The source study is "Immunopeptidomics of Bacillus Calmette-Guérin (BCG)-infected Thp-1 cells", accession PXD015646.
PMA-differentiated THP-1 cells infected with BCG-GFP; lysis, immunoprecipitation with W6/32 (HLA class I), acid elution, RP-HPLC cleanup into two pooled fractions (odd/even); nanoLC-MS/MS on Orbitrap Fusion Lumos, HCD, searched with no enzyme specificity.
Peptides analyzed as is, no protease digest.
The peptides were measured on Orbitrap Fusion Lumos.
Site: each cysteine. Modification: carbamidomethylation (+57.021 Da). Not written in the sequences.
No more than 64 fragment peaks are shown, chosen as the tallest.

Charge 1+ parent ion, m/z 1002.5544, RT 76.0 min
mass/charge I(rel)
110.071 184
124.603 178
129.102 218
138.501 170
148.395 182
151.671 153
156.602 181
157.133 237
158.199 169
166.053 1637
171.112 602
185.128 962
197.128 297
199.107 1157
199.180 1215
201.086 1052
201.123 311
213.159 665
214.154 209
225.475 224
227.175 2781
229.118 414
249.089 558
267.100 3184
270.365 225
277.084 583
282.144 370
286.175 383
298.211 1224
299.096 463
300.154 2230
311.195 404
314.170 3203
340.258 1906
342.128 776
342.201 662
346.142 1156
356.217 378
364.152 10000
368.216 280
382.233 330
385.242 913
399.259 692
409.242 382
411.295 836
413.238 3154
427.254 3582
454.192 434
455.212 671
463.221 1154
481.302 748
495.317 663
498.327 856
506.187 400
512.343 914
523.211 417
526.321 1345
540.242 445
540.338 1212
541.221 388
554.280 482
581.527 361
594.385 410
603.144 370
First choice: ILLAEVPTM[Oxidation]
Posterior probability: 0.99
Formula: C45H79N9O14S
Share of listed intensity explained: 64%
Bond coverage: 7 of 8
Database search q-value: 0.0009
Protein: DNA-directed RNA polymerases I and III subunit RPAC1 (POLR1C, O15160)
Measured neutral mass: 1001.547 Da
Fragment annotation:
- 364.152: y3
- 427.254: internal LLAE
- 314.170: internal LAE
- 267.100: y2
- 413.238: internal LAEV
- 227.175: b2
- 300.154: y3-CH4SO
- 340.258: b3
- 166.053: y1
- 298.211: internal LLA
- 199.180: a2
- 540.338: b5
- 346.142: y3-H2O
- 463.221: y4
- 512.343: a5
- 411.295: b4
- 249.089: y2-H2O